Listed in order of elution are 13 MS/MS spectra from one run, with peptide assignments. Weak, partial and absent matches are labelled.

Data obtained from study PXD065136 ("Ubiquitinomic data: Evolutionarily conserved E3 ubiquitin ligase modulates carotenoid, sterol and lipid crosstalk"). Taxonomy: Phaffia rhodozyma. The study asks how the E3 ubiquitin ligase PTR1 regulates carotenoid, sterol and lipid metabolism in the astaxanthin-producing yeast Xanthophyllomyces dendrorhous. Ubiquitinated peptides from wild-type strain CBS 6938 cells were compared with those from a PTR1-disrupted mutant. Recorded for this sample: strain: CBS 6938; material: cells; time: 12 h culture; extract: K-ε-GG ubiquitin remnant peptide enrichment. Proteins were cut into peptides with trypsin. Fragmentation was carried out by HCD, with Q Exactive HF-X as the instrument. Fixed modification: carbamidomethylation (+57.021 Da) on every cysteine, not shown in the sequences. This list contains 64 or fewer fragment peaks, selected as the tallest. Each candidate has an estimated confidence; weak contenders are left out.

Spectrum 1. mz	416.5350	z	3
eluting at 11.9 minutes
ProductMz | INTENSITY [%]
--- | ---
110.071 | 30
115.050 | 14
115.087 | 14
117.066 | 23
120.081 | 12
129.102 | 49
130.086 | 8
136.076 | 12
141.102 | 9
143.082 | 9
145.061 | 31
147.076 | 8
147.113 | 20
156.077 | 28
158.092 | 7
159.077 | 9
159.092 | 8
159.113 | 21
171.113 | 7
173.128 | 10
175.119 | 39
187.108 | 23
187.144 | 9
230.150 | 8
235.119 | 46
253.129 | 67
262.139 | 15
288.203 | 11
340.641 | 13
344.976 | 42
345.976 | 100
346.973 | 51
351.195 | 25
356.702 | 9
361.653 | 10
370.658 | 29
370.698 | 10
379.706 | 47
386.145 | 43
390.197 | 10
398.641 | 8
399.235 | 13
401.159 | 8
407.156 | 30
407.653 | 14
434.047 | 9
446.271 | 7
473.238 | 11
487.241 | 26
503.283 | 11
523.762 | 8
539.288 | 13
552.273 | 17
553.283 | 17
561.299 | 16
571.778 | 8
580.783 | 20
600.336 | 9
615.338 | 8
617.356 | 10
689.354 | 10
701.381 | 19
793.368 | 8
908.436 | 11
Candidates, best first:
* SGGTGSWKPHPH | confident
Modified residues: none
Formula: C55H78N18O16
From protein: Predicted regulator of rRNA gene transcription (MYB-binding protein) (A0A0F7SIG4)
Location: 348-359
Organism: Phaffia rhodozyma
Fragment annotation: 156.08: y1 | 253.13: y2 | 487.24: y4 | 615.34: y5 | 473.24: y8^2+ | 523.76: y9^2+ | 552.27: y10^2+ | 580.78: y11^2+ | 145.06: b2 | 235.12: y2-18 | 571.78: y11-18^2+ | 117.07: a2 | 110.07: imm H | 159.09: imm W

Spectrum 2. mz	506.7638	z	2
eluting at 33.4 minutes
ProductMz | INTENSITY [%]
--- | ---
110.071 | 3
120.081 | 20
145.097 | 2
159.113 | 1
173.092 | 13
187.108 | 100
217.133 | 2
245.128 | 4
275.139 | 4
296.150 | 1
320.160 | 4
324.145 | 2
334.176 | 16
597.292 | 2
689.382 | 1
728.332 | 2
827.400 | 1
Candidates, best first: not identified

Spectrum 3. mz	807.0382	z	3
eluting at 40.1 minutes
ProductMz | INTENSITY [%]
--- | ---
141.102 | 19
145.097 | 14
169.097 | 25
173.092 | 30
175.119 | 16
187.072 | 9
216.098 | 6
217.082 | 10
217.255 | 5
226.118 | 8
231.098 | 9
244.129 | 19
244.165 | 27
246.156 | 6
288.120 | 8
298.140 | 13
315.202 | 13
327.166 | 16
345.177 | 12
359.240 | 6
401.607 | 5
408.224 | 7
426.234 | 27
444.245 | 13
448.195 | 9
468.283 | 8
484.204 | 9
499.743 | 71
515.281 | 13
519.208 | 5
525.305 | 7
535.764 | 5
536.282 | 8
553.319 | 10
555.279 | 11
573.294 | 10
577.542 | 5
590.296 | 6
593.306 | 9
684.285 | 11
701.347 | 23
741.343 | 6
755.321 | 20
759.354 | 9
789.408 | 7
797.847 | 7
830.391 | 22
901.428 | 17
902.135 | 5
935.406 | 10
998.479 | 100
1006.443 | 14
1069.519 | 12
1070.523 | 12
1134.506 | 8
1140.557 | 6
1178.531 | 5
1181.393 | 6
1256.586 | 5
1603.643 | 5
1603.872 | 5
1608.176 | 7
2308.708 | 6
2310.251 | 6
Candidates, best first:
* TAATVEGESSQTDAAPAEGEAEAPK isolated at M+2 | confident
Modified residues: none
Formula: C98H157N27O44
From protein: FOG: RRM domain (A0A0F7SM49)
Location: 172-196
Organism: Phaffia rhodozyma
Fragment annotation: 244.17: y2 | 315.20: y3 | 515.28: y5 | 701.35: y7 | 830.39: y8 | 901.43: y9 | 998.48: y10 | 499.74: y10^2+ | 1069.52: y11 | 1140.56: y12 | 173.09: b2 | 244.13: b3 | 345.18: b4 | 444.25: b5 | 573.29: b6 | 759.35: b8 | 226.12: b3-18 | 327.17: b4-18 | 426.23: b5-18 | 555.28: b6-18 | 741.34: b8-18 | 145.10: a2 | 141.10: int(AP-28) | 169.10: int(AP) | 187.07: int(EG) | 216.10: int(SQ) | 217.08: int(ES) | 288.12: int(TDA) | 298.14: int(PAE) | 484.20: int(PAEGE) | 1070.52: y11 iso1

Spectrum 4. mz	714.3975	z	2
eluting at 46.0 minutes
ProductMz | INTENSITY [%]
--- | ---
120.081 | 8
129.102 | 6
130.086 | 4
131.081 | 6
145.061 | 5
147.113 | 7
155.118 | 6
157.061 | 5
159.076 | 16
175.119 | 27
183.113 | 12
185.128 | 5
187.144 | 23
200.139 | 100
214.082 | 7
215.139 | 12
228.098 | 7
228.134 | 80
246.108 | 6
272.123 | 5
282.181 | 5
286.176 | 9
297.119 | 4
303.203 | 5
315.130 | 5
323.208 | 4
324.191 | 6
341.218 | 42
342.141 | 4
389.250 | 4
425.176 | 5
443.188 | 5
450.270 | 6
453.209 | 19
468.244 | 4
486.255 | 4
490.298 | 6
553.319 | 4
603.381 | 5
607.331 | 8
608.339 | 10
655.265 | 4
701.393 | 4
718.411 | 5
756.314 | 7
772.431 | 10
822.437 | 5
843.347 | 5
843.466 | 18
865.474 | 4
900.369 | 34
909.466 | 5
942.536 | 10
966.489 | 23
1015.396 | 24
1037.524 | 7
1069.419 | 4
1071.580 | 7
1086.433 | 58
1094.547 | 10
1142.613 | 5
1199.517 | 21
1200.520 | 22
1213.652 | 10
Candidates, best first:
* TIAAEVAAARPETK | confident
Modified residues: none
Formula: C61H106N18O21
From protein: Thiamine biosynthetic bifunctional enzyme (A0A0F7SUP9)
Location: 555-568
Organism: Phaffia rhodozyma
Fragment annotation: 147.11: y1 | 701.39: y6 | 772.43: y7 | 843.47: y8 | 942.54: y9 | 1071.58: y10 | 1142.61: y11 | 1213.65: y12 | 607.33: y12^2+ | 215.14: b2 | 286.18: b3 | 486.26: b5 | 129.10: y1-18 | 130.09: y1-17 | 468.24: b5-18 | 187.14: a2

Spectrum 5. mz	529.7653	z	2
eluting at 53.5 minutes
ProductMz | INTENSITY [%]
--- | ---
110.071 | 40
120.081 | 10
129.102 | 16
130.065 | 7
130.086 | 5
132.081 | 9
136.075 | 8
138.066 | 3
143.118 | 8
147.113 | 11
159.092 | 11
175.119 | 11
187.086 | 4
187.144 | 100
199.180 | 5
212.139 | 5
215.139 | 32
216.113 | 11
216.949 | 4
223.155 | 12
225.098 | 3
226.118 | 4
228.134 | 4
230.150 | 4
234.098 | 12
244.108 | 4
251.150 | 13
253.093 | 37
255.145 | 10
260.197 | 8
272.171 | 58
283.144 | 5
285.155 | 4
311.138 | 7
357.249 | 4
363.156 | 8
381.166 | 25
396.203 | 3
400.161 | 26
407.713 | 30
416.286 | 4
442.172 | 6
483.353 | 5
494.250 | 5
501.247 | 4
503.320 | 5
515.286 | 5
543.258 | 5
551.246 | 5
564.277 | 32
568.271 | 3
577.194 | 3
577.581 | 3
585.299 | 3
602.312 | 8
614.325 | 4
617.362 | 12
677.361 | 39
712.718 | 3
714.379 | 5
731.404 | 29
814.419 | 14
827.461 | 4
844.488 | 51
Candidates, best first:
* GWHLYEPR isolated at M+1 | confident
Modified residues: none
Formula: C50H68N14O12
Fragment annotation: 175.12: y1 | 272.17: y2 | 564.28: y4 | 677.36: y5 | 814.42: y6 | 407.71: y6^2+ | 244.11: b2 | 381.17: b3 | 494.25: b4 | 255.15: y2-17 | 363.16: b3-18 | 216.11: a2 | 543.26: int(HLYE) | 110.07: imm H | 136.08: imm Y | 159.09: imm W

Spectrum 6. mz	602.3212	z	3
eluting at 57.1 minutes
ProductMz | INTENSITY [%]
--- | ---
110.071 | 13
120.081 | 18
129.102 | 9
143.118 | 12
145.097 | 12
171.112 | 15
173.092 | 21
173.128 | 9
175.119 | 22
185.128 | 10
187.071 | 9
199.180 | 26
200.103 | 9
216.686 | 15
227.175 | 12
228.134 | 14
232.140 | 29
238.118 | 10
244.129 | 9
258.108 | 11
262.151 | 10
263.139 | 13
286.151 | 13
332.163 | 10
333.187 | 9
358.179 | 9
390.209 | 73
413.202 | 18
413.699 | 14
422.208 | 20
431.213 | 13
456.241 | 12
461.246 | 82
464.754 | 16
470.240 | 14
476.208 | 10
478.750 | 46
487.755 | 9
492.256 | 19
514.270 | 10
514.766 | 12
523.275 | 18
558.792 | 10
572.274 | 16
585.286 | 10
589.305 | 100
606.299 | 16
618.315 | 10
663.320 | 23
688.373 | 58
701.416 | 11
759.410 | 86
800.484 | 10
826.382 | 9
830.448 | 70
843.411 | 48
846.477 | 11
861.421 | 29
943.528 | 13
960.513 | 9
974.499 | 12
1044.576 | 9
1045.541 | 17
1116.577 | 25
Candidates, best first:
* HSGPLNGPTLAAVQAGASR isolated at M+1 | confident
Modified residues: none
Formula: C76H126N26O25
From protein: Rna-binding protein nrd1 (A0A0F7SMR7)
Location: 380-398
Organism: Phaffia rhodozyma
Fragment annotation: 175.12: y1 | 262.15: y2 | 333.19: y3 | 390.21: y4 | 461.25: y5 | 589.31: y6 | 688.37: y7 | 759.41: y8 | 830.45: y9 | 943.53: y10 | 1044.58: y11 | 492.26: b5 | 606.30: b6 | 663.32: b7 | 332.16: b7^2+ | 861.42: b9 | 431.21: b9^2+ | 974.50: b10 | 487.76: b10^2+ | 1045.54: b11 | 523.28: b11^2+ | 1116.58: b12 | 558.79: b12^2+ | 572.27: y6-17 | 286.15: y6-18^2+ | 843.41: b9-18 | 422.21: b9-18^2+ | 478.75: b10-18^2+ | 514.27: b11-18^2+ | 514.77: b11-17^2+ | 143.12: int(AV-28) | 171.11: int(AV) | 185.13: int(LA) | 200.10: int(QA) | 228.13: int(LN) | 110.07: imm H

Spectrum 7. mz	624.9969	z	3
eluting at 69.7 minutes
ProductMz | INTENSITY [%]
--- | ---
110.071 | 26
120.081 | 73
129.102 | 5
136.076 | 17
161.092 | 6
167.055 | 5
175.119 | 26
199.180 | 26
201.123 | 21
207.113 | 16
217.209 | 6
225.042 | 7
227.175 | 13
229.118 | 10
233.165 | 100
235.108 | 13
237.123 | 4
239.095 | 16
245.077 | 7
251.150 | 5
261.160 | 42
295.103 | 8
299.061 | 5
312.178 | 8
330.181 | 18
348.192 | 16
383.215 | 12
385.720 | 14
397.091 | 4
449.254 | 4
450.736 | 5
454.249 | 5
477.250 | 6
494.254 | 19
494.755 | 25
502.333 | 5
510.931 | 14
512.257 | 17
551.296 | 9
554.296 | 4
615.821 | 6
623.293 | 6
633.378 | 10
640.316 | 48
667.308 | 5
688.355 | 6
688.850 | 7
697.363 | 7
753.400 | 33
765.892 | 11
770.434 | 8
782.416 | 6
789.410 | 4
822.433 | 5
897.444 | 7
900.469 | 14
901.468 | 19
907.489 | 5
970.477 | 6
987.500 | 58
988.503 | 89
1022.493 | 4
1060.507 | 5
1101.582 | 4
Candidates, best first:
* DILHQCVVHHMTLLR isolated at M+1 | confident
Modified residues: only the fixed ones
Formula: C81H134N26O21S2
From protein: Large ribosomal subunit protein uL4m (A0A0F7SL10)
Location: 113-127
Organism: Phaffia rhodozyma
Fragment annotation: 175.12: y1 | 502.33: y4 | 633.38: y5 | 770.43: y6 | 385.72: y6^2+ | 907.49: y7 | 454.25: y7^2+ | 697.36: y11^2+ | 765.89: y12^2+ | 510.93: y12^3+ | 822.43: y13^2+ | 229.12: b2 | 753.40: y6-17 | 688.36: y11-18^2+ | 688.85: y11-17^2+ | 201.12: a2 | 110.07: imm H

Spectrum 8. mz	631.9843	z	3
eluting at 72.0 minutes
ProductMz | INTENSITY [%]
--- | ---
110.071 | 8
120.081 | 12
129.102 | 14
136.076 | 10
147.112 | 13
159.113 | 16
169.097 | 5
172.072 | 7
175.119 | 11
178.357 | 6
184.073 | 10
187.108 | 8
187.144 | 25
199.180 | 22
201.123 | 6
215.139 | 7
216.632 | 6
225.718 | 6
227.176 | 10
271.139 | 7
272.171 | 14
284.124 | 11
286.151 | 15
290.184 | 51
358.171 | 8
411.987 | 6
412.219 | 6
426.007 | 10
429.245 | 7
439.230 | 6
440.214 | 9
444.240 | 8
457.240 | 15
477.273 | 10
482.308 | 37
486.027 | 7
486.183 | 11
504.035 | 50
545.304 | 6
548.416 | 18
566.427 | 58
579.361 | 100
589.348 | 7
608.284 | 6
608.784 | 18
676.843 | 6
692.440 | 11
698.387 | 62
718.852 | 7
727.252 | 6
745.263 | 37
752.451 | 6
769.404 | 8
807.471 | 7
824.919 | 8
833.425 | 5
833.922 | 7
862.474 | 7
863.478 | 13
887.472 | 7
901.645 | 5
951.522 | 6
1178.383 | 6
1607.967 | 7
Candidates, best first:
* SVGNVPADSDGSDLPPLPR isolated at M+1 | confident
Modified residues: none
Formula: C80H129N23O30
From protein: Elongation factor 3 (A0A0F7SH72)
Location: 314-332
Organism: Phaffia rhodozyma
Fragment annotation: 175.12: y1 | 272.17: y2 | 482.31: y4 | 579.36: y5 | 290.18: y5^2+ | 692.44: y6 | 807.47: y7 | 951.52: y9 | 718.85: y14^2+ | 187.11: b2 | 358.17: b4 | 457.24: b5 | 169.10: b2-18 | 439.23: b5-18 | 440.21: b5-17 | 159.11: a2 | 429.25: a5 | 271.14: int(VGN) | 284.12: int(PAD) | 486.18: int(PADSD)

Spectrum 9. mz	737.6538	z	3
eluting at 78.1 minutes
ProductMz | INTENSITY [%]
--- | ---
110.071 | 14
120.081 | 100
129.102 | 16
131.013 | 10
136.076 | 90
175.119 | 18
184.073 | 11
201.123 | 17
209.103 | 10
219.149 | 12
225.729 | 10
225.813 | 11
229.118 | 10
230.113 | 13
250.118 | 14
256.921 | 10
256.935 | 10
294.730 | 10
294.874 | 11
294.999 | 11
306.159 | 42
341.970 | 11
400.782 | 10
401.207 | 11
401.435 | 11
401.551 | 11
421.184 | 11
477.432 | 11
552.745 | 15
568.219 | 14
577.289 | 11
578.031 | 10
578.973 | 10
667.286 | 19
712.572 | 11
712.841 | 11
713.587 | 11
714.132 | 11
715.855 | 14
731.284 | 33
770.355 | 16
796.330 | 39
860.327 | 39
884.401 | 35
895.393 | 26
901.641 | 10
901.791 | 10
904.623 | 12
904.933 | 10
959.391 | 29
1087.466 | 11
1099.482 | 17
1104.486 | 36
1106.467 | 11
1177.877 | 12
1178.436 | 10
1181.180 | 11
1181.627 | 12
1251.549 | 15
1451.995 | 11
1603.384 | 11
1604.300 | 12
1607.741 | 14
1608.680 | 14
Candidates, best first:
* NYQHGGLNYGFVEYM[+15.9949]DMR isolated at M+1 | confident
Modified residues: oxidation on M15
Formula: C97H136N26O30S2
From protein: Polyadenylate-binding protein (A0A0F7ST56)
Location: 362-379
Organism: Phaffia rhodozyma
Fragment annotation: 175.12: y1 | 306.16: y2 | 421.18: y3 | 568.22: y4 | 731.28: y5 | 860.33: y6 | 959.39: y7 | 1106.47: y8 | 770.36: b7 | 884.40: b8 | 1104.49: b10 | 552.75: b10^2+ | 1251.55: b11 | 895.39: b15^2+ | 667.29: y5-64 | 796.33: y6-64 | 1099.48: y9-64 | 1087.47: b10-17 | 250.12: a2 | 201.12: int(VE-28) | 229.12: int(VE) | 110.07: imm H | 120.08: imm F | 136.08: imm Y

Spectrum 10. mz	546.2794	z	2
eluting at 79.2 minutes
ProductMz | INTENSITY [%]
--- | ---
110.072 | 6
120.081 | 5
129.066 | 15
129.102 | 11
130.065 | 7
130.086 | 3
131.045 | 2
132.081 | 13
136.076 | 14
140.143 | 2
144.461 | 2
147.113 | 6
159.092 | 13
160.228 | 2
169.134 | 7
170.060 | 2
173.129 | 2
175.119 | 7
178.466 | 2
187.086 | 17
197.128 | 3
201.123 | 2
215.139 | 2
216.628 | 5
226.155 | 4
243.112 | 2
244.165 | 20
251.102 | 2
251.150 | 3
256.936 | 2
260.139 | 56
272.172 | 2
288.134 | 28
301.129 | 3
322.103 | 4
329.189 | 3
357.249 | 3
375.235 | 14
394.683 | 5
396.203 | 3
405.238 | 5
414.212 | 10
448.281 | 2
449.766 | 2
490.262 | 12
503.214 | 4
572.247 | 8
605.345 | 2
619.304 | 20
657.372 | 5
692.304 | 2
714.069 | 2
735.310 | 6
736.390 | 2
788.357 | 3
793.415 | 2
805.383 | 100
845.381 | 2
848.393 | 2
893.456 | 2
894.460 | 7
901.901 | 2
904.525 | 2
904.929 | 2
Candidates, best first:
* [+43.0058]-DYLHYIPK | possible
Fragment annotation: 147.11: y1 | 244.17: y2 | 357.25: y3 | 657.37: y5 | 329.19: y5^2+ | 322.10: b2 | 572.25: b4 | 735.31: b5 | 848.39: b6 | 129.10: y1-18 | 130.09: y1-17 | 226.16: y2-18 | 131.05: a1 | 110.07: imm H | 136.08: imm Y

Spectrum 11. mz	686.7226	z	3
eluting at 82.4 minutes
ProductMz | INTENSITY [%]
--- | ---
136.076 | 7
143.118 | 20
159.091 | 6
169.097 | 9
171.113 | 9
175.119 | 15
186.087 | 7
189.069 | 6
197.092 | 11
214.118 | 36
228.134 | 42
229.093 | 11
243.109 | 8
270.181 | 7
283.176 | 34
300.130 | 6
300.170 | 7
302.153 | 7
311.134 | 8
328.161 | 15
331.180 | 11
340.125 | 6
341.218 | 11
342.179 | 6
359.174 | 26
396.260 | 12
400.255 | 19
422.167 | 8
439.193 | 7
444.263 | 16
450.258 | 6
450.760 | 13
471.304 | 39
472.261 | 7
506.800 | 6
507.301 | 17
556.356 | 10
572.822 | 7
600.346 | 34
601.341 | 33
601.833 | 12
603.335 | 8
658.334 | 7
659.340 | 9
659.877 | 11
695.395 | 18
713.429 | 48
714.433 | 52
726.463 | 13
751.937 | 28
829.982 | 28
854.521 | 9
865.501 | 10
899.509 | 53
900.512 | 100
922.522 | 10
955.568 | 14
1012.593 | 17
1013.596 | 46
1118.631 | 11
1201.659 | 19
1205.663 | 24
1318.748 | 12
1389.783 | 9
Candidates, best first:
* VNNAGVLALSYTQGLRPGVK isolated at M+1 | confident
Modified residues: none
Formula: C91H153N27O27
From protein: Voltage-dependent ion-selective channel (A0A0F7SW09)
Location: 239-258
Organism: Phaffia rhodozyma
Fragment annotation: 400.26: y4 | 556.36: y5 | 726.46: y7 | 854.52: y8 | 955.57: y9 | 1118.63: y10 | 1205.66: y11 | 603.34: y11^2+ | 1318.75: y12 | 659.88: y12^2+ | 1389.78: y13 | 695.40: y13^2+ | 751.94: y14^2+ | 829.98: y16^2+ | 865.50: y17^2+ | 922.52: y18^2+ | 214.12: b2 | 328.16: b3 | 197.09: b2-17 | 311.13: b3-17 | 439.19: b5-17 | 300.17: a3 | 228.13: int(AGV) | 243.11: int(NAG) | 270.18: int(GVL) | 300.13: int(NNA) | 341.22: int(AGVL) | 342.18: int(NAGV) | 136.08: imm Y

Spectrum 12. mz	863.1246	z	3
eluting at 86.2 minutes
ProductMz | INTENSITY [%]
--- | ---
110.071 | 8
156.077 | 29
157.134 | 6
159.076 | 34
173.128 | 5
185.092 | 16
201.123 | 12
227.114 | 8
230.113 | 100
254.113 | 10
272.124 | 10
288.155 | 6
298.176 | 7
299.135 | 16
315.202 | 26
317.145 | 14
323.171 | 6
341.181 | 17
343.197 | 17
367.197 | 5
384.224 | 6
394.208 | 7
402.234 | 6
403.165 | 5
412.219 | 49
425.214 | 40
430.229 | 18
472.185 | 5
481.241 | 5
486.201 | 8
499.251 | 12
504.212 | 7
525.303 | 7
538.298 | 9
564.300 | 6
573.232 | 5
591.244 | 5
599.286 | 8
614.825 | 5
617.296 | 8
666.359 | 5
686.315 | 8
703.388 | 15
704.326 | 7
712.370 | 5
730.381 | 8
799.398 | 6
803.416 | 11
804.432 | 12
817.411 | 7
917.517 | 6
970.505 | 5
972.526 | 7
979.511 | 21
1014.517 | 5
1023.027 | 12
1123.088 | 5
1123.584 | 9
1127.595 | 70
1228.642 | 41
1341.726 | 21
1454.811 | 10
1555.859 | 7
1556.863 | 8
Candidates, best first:
* TGAISISPSSMTLLTPNLHQLPTAH | confident
Modified residues: none
Formula: C113H187N31O36S
From protein: Lysine--tRNA ligase (A0A0F7SKV8)
Location: 190-214
Organism: Phaffia rhodozyma
Fragment annotation: 156.08: y1 | 227.11: y2 | 425.21: y4 | 538.30: y5 | 666.36: y6 | 803.42: y7 | 1127.60: y10 | 564.30: y10^2+ | 1228.64: y11 | 614.83: y11^2+ | 1341.73: y12 | 1454.81: y13 | 1555.86: y14 | 979.51: y18^2+ | 1023.03: y19^2+ | 1123.09: y21^2+ | 159.08: b2 | 230.11: b3 | 343.20: b4 | 430.23: b5 | 970.51: y18-18^2+ | 1014.52: y19-17^2+ | 412.22: b5-18 | 525.30: b6-18 | 315.20: a4 | 402.23: a5 | 173.13: int(IS-28) | 185.09: int(SP) | 201.12: int(IS) | 254.11: int(SPS-18) | 272.12: int(SPS) | 288.16: int(SIS) | 298.18: int(ISP) | 403.17: int(PSSM) | 504.21: int(PSSMT) | 617.30: int(PSSMTL) | 703.39: int(PNLHQL) | 110.07: imm H | 1123.58: y21^2+ iso1 | 1556.86: y14 iso1

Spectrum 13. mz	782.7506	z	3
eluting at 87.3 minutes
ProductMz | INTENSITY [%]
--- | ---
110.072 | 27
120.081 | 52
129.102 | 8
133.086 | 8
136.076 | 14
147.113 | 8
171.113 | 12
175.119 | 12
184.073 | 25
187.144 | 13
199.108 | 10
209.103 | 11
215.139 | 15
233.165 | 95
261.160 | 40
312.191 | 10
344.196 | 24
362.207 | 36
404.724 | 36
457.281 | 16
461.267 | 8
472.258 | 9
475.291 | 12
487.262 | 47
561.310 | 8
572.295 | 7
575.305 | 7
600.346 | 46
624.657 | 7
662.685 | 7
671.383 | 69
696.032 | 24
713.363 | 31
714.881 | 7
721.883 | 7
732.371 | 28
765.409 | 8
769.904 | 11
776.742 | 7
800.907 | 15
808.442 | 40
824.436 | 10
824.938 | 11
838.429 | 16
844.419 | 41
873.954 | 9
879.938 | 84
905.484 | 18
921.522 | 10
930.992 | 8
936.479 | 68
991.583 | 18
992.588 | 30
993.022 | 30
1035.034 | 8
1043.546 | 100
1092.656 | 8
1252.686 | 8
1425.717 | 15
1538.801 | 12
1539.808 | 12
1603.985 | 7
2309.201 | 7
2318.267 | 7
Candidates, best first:
* FITLLASHPFFEIHALGASPR + a sodium ion in place of a proton (+21.982 Da) (site open) | probable
From protein: Aspartate-semialdehyde dehydrogenase (A0A0F7SNT6)
Location: 23-43
Organism: Phaffia rhodozyma
Fragment annotation: 175.12: y1 | 487.26: y5 | 600.35: y6 | 671.38: y7 | 808.44: y8 | 404.72: y8^2+ | 921.52: y9 | 461.27: y9^2+ | 732.37: y13^2+ | 800.91: y14^2+ | 844.42: y15^2+ | 879.94: y16^2+ | 936.48: y17^2+ | 993.02: y18^2+ | 1043.55: y19^2+ | 696.03: y19^3+ | 261.16: b2 | 362.21: b3 | 475.29: b4 | 1425.72: b12 | 713.36: b12^2+ | 1538.80: b13 | 769.90: b13^2+ | 838.43: b14^2+ | 873.95: b15^2+ | 1035.03: y19-17^2+ | 344.20: b3-18 | 457.28: b4-18 | 233.17: a2 | 776.74: p-18^3+ | 171.11: int(LG) | 187.14: int(IT-28) | 209.10: int(HA) | 215.14: int(IT) | 110.07: imm H | 120.08: imm F | 1539.81: b13 iso1